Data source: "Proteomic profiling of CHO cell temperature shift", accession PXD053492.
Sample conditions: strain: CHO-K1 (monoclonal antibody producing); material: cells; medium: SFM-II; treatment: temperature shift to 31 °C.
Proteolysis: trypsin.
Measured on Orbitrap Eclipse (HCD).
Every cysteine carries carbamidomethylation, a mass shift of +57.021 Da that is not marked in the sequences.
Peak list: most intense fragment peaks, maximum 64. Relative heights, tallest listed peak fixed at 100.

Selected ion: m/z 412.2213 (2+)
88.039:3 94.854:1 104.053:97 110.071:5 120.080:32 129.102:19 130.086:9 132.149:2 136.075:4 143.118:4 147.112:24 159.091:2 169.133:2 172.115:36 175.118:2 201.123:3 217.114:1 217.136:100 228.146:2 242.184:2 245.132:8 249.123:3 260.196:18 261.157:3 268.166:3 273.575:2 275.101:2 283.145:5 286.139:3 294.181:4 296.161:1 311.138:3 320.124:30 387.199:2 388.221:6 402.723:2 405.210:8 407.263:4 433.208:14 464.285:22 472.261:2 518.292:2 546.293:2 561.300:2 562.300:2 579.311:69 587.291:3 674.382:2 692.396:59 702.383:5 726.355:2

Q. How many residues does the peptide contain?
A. Number of residues: 7.

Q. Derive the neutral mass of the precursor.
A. Evaluating 2 × (m/z − 1.00728) gives 822.428 Da.

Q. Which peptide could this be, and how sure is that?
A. {"MLDGFIK": "99%"}

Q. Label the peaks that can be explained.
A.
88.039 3 imm(D)
94.854 1 unknown
104.053 97 imm(M)
110.071 5 unknown
120.080 32 imm(F)
129.102 19 y1-18
130.086 9 y1-17
132.149 2 unknown
136.075 4 unknown
143.118 4 unknown
147.112 24 y1
159.091 2 unknown
169.133 2 unknown
172.115 36 unknown
175.118 2 unknown
201.123 3 unknown
217.114 1 unknown
217.136 100 a2
228.146 2 unknown
242.184 2 y2-18
245.132 8 b2
249.123 3 unknown
260.196 18 y2
261.157 3 int. FI
268.166 3 unknown
273.575 2 unknown
275.101 2 unknown
283.145 5 unknown
286.139 3 int. LDG
294.181 4 unknown
296.161 1 unknown
311.138 3 unknown
320.124 30 int. DGF
387.199 2 unknown
388.221 6 unknown
402.723 2 unknown
405.210 8 unknown
407.263 4 y3
433.208 14 int. LDGF
464.285 22 y4
472.261 2 unknown
518.292 2 unknown
546.293 2 unknown
561.300 2 y5-18
562.300 2 unknown
579.311 69 y5
587.291 3 unknown
674.382 2 y6-18
692.396 59 y6
702.383 5 unknown
726.355 2 unknown

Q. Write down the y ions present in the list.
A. y1, y2, y3, y4, y5 and y6.